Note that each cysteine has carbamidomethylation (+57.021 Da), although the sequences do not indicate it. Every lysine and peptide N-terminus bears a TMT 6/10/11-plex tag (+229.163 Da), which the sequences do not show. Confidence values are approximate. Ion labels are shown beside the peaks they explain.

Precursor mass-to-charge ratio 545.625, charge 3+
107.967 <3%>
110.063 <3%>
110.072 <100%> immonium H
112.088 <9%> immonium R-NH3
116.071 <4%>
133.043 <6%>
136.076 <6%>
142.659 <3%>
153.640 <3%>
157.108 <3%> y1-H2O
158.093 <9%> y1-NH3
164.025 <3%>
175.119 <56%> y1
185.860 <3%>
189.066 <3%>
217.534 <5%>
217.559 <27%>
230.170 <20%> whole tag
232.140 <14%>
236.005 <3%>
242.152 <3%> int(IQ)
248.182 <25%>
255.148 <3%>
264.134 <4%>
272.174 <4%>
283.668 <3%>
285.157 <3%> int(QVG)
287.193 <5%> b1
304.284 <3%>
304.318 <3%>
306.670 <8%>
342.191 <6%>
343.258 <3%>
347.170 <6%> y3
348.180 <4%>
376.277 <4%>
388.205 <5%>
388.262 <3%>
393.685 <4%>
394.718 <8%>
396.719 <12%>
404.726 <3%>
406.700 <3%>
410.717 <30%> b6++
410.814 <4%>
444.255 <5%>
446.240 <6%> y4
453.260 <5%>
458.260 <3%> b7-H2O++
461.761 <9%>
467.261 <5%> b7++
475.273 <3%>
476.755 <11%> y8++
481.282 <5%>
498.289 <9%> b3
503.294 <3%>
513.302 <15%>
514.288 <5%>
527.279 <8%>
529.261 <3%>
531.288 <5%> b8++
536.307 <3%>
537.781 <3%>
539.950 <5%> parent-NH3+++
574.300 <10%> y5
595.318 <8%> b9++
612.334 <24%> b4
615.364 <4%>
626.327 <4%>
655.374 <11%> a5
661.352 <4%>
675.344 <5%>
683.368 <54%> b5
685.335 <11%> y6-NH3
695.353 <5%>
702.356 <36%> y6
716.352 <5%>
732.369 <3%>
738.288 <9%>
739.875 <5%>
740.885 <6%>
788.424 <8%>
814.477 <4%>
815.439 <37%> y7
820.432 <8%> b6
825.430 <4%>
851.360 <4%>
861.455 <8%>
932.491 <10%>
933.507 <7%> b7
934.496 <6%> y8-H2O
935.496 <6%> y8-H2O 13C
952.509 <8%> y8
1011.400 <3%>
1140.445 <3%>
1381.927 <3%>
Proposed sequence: GPNNAHIQQVGDR
Probability correct: 0.99
Elemental formula: C65[13C]4H112N23[15N]O22 | Calculated monoisotopic mass: 1633.8488 Da | Matched intensity: 59% | Cleavages seen: 10 of 12 | From protein: Clathrin heavy chain 1 (Cltc, P11442) | Position in protein: 1192-1204 | Residues whose order the peaks leave open: P2-N3, G11-D12

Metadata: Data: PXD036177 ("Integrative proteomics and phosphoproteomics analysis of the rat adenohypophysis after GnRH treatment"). Sampled organism(s): Rattus norvegicus. Recorded for this sample: material: adenohypophysis; multiplexed conditions: negative control and GnRH (gonadorelin) treated. Enzyme used for proteolysis: trypsin. Spectra were acquired by HCD fragmentation; the instrument was Q Exactive HF.